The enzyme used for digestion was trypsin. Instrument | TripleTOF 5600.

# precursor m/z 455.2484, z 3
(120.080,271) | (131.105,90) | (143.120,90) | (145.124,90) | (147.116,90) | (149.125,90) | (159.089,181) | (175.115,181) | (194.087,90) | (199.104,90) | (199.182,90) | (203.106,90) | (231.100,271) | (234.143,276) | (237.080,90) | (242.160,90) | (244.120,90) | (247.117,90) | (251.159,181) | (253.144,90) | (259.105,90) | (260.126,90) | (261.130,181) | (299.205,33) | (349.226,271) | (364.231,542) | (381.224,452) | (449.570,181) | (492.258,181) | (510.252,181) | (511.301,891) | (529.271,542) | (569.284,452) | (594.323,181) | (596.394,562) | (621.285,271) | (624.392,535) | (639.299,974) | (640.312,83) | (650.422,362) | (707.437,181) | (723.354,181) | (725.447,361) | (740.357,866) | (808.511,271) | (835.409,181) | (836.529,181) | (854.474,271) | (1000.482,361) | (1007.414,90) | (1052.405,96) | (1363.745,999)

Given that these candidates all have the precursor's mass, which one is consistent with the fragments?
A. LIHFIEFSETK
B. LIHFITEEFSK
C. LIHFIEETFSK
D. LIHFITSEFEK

Which one? B, LIHFITEEFSK. The b and y ions that match come to 6 for A, 12 for B, 8 for C and 8 for D.

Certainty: 0.99
Marked peaks: imm(F) 120.08, a2 199.18, y2 234.14, y4-NH3(2+) 247.12, b3 364.23, precursor-NH3(3+) 449.57, b8(2+) 492.26, y4 510.25, b4 511.30, y9(2+) 569.28, y5-H2O 621.29, b5 624.39, y5 639.30, b6-H2O 707.44, b6 725.45, y6 740.36, y7-H2O 835.41, b7 854.47, y8 1000.48